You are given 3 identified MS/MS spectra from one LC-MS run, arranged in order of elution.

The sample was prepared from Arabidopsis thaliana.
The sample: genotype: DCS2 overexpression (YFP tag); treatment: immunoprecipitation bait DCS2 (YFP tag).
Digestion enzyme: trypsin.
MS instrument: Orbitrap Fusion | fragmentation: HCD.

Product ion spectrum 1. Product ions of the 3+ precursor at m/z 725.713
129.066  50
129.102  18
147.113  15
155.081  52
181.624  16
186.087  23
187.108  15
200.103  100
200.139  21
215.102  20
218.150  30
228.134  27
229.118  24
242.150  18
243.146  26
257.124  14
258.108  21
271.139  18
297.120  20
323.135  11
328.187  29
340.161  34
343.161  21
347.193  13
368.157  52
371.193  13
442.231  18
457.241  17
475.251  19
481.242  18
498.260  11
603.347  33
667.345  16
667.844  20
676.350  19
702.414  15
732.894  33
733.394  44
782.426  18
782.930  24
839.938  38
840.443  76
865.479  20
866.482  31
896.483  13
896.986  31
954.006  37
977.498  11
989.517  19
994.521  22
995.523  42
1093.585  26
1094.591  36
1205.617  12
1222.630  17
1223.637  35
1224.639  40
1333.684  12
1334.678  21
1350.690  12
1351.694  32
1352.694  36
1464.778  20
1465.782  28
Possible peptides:
* AGAANLDVIQEVEYVKQEAK (confidence 0.99)
Calculated mass: 2174.1219 Da; Share of listed intensity explained: 39%
Assignments: b2 at 129.066; y1-H2O at 129.102; y1 at 147.113; b3 at 200.103; y2-H2O at 200.139; y2 at 218.150; a4 at 243.146; int AAN at 257.124; b4 at 271.139; int LDV at 328.187; int NLD at 343.161; y3 at 347.193; b5-NH3 at 368.157; int IQE at 371.193; int NLDV at 442.231; y4-H2O at 457.241; y4 at 475.251; b6-NH3 at 481.242; y5 at 603.347; y6 at 702.414; y7 at 865.479; y8-NH3 at 977.498; y8 at 994.521; y9 at 1093.585; y10 at 1222.630; y11 at 1350.690

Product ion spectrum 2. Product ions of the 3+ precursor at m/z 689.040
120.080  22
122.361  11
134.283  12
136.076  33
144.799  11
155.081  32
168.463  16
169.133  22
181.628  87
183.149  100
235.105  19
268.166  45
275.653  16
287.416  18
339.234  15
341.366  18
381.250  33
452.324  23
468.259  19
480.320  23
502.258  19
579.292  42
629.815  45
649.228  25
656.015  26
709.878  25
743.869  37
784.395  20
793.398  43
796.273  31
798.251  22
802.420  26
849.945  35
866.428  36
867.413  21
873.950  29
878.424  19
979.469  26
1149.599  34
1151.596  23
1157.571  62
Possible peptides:
* VPGLLVIDTPGHESFTNLR (confidence 0.85)
* VPGILVIDTPGHESFTNLR (confidence 0.05)
The I/L forms fit the peaks equally well.
Calculated mass: 2064.1004 Da; Share of listed intensity explained: 44%
Assignments (top candidate): immonium F at 120.080; a2 at 169.133; int PGL at 268.166; int PGLL at 381.250; a5 at 452.324; b5 at 480.320; y8 2+ at 502.258; y10 2+ at 579.292; y11 2+ at 629.815; y18 3+ at 656.015; y13 2+ at 743.869; y14-H2O 2+ at 784.395; y14 2+ at 793.398; y15 2+ at 849.945; y7 at 866.428; y10 at 1157.571

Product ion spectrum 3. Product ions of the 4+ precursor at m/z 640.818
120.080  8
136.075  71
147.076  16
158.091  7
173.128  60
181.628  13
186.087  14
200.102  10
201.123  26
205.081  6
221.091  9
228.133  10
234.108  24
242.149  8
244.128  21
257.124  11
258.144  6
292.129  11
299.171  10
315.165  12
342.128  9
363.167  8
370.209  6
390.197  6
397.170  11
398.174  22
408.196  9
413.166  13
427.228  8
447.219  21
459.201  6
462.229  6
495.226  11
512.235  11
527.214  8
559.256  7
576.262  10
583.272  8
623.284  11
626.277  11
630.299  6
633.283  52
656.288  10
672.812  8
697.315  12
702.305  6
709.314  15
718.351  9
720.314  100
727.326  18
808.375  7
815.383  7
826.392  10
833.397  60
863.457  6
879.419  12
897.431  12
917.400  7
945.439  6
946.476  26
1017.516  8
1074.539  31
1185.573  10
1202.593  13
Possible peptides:
* SINPDEAVAYGAAVQGAILSGEGNEK (confidence 0.99)
Calculated mass: 2559.2453 Da; Share of listed intensity explained: 76%
Assignments: immonium Y at 136.075; int QG-CO at 158.091; a2 at 173.128; int QG at 186.087; int GAA at 200.102; b2 at 201.123; int YG at 221.091; int IN at 228.133; int AVA at 242.149; int QGA at 257.124; y2-H2O at 258.144; int AYG at 292.129; int AVQ at 299.171; b3 at 315.165; int PDE at 342.128; int AYGA at 363.167; int AAVQ at 370.209; y3 at 390.197; y8-H2O 2+ at 408.196; int PDEA at 413.166; y4 at 447.219; int PDEAV at 512.235; y5 at 576.262; int PDEAVA at 583.272; y6 at 633.283; b6 at 656.288; y7-H2O at 702.305; b7-H2O at 709.314; y7 at 720.314; b7 at 727.326; b8-H2O at 808.375; y8-H2O at 815.383; b8 at 826.392; y8 at 833.397; b9-H2O at 879.419; b9 at 897.431; y9 at 946.476; y10 at 1017.516; y11 at 1074.539; y12-NH3 at 1185.573; y12 at 1202.593